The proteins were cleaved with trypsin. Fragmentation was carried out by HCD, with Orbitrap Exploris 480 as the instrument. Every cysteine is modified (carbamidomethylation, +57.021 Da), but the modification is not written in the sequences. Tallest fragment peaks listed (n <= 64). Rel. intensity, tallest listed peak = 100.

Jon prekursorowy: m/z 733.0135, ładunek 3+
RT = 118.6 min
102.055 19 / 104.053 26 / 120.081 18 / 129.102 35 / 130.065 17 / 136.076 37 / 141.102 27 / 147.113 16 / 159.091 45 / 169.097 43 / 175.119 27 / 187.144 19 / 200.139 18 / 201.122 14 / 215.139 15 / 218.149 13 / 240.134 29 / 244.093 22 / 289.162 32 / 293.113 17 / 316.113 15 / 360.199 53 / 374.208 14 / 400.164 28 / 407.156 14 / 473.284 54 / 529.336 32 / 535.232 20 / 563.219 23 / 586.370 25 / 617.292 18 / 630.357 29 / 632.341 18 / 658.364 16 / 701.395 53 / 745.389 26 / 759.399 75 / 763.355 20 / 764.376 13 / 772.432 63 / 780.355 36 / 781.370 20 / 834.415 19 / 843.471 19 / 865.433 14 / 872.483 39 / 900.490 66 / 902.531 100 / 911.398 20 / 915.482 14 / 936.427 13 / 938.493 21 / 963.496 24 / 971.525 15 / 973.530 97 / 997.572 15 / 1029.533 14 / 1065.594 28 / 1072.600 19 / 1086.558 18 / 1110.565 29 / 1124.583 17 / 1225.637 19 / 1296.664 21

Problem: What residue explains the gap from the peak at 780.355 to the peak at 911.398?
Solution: Difference 131.043, in line with methionine (M) (residue mass 131.040).

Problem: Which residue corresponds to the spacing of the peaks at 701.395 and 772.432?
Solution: The two peaks differ by 71.037; this matches alanine (A), residue mass 71.037.

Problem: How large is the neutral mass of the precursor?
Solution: 2196.019 Da, from (m/z − 1.00728) × 3.

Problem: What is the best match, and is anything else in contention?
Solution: YENPLYMAEDAGAADLIAGGR, probability 99%

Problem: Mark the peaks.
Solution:
ion	m/z
y_1	175.12
y_3	289.16
y_4	360.20
y_5	473.28
y_6	586.37
y_7	701.40
y_8	772.43
y_9	843.47
y_10	900.49
y_11	971.53
y_12	1086.56
b_2	293.11
b_3	407.16
b_5	617.29
b_6	780.36
b_7	911.40
internal-DAG	244.09
internal-AED	316.11
internal-PLY	374.21
imm. E	102.06
imm. M	104.05
imm. Y	136.08
Probable co-eluting peptide: AKNPGIDLEWVTLEENVLR [z=3] - b_2 200.14, y_5 630.36, y_6 759.40, y_7 872.48, b_9 938.49, y_8 973.53, y_9 1072.60